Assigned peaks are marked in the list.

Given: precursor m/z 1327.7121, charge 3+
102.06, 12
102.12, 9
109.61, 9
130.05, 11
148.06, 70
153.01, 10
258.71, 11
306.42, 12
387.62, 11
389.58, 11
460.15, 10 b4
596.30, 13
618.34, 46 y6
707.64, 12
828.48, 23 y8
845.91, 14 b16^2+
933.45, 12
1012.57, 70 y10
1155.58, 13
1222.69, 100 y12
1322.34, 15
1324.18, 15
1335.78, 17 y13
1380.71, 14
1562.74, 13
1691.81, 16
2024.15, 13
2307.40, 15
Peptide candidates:
#1 [Acetyl]-MNGDMPHVPITTLAGIASLTDLLNQLPLPSPLPATTTK, probability 60%
#2 none of these, probability 40%
Observed mass: 3980.114 Da

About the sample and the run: The sample was sourced from Homo sapiens. Sample conditions: material: cell line; strain: DOV13. Proteins were subjected to digestion with trypsin. The peptide ions were fragmented by HCD.